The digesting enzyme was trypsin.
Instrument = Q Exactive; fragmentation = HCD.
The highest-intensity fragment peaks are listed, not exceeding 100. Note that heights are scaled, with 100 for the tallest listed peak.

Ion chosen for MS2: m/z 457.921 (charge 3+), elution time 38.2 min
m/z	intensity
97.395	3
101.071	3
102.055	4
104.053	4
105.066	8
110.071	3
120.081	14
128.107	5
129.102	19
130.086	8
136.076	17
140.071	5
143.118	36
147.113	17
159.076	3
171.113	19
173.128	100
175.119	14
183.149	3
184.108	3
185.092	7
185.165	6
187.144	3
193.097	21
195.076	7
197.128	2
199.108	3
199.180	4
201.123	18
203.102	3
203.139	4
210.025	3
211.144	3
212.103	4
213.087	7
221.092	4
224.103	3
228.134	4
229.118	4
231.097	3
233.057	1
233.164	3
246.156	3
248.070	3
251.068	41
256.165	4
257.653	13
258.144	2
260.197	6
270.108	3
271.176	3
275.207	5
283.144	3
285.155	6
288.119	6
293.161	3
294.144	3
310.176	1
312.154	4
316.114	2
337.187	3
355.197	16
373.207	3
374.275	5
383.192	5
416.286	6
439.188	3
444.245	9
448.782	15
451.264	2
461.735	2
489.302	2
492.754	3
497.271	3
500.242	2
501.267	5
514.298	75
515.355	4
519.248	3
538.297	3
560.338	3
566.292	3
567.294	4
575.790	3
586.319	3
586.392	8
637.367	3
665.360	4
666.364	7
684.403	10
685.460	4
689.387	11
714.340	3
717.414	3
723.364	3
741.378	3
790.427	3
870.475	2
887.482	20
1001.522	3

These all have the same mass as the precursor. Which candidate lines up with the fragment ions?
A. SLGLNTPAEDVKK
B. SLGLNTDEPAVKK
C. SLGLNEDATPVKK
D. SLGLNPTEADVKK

D fits best.

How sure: very high
Fragment assignments:
102.055  immonium E
129.102  y1-H2O
130.086  y1-NH3
147.113  y1
173.128  a2
201.123  b2
258.144  b3
275.207  y2
285.155  int GLN
316.114  int EAD
374.275  y3
444.245  y8 2+
489.302  y4
492.754  y9-NH3 2+
501.267  y9 2+
560.338  y5
586.319  y11 2+
665.360  b7-H2O
689.387  y6
790.427  y7
887.482  y8
1001.522  y9